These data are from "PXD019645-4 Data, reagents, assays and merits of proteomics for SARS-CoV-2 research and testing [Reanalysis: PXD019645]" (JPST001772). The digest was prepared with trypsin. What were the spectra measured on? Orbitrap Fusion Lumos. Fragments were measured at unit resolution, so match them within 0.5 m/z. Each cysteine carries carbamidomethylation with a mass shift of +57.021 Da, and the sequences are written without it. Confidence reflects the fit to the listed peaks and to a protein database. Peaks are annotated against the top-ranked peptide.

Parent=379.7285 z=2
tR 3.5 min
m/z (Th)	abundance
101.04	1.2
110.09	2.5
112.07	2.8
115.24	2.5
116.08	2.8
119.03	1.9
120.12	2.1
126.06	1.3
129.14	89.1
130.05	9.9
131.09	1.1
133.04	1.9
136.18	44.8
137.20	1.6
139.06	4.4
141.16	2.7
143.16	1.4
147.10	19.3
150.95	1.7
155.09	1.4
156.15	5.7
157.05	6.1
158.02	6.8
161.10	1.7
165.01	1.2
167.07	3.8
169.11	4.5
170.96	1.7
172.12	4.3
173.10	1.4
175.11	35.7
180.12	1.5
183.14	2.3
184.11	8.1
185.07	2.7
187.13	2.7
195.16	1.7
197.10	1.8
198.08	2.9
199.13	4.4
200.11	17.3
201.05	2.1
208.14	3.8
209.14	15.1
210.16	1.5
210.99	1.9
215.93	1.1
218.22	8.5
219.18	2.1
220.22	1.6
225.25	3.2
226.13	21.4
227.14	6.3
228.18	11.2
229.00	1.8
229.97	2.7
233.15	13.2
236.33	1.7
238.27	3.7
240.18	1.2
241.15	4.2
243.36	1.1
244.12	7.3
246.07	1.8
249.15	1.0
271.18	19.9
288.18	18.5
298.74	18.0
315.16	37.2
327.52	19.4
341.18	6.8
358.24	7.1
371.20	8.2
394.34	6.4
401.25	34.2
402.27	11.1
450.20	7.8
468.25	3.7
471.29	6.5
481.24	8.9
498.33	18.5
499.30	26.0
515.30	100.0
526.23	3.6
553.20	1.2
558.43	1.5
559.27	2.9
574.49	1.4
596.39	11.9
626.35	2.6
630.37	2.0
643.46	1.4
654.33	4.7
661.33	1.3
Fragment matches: y_1 +R 175.11, y_2 +I 288.18, y_3 +L 401.25, y_5 +AS 559.27, y_6 +A 630.37, b_2 +QA 200.11, b_3 +A 271.18, b_4 +S 358.24, b_2-NH3 183.14, b_4-NH3 341.18, a_2 172.12, y_3+i 402.27
Interpretation: QAASLIR - probable, 95%
Elemental formula: C32H59N11O10
Theoretical neutral mass: 757.4446 Da
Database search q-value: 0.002
Neutral mass: 757.442 Da